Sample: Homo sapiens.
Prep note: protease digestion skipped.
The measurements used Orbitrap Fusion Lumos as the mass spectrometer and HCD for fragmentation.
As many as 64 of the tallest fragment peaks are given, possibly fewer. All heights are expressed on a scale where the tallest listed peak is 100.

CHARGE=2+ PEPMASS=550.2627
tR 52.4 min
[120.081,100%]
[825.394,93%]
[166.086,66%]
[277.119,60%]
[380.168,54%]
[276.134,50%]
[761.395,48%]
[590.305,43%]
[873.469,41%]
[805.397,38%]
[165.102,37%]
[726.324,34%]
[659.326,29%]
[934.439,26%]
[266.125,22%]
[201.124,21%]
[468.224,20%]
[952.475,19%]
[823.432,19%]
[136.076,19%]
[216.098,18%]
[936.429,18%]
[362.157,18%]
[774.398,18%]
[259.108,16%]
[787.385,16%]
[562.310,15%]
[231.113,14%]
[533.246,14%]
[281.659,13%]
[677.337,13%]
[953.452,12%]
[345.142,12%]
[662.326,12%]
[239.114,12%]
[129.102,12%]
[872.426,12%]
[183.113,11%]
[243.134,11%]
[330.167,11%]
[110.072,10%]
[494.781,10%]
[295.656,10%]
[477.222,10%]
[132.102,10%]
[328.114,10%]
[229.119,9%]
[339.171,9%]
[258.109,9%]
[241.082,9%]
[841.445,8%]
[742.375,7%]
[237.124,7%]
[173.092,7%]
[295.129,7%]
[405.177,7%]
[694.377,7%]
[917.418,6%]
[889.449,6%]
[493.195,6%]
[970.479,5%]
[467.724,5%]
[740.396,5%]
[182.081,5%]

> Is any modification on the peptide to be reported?
None to report.

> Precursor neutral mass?
M = (m/z − 1.00728) × 2 = 1098.511 Da.

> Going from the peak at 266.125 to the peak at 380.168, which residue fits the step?
The gap equals 114.043 and corresponds to asparagine (N), which has a residue mass of 114.043.

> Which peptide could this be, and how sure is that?
HQNPLSQEF
How sure: almost certain
Alternatives: -

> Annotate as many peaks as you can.
y1+ = 166.086 | y2+ = 295.129 | b2+ = 266.125 | b3+ = 380.168 | b4+ = 477.222 | b4++ = 239.114 | b5+ = 590.305 | b5++ = 295.656 | b6+ = 677.337 | b6++ = 339.171 | b7+ = 805.397 | b8+ = 934.439 | b8++ = 467.724 | y2-H2O+ = 277.119 | y3-H2O+ = 405.177 | y4-NH3+ = 493.195 | b3-H2O+ = 362.157 | b6-H2O+ = 659.326 | b6-H2O++ = 330.167 | b7-H2O+ = 787.385 | b8-NH3+ = 917.418 | a5+ = 562.310 | int(LS-H2O) = 183.113 | int(LS) = 201.124 | int(SQ) = 216.098 | int(QE) = 258.109 | int(SQE) = 345.142 | immonium H = 110.072 | immonium F = 120.081

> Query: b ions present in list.
b2, b3, b4, b5, b6, b7 and b8.

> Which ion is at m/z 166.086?
What appears at m/z 166.086 is y1+, namely the last residue (F), charge 1+.

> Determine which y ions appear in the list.
y1 and y2.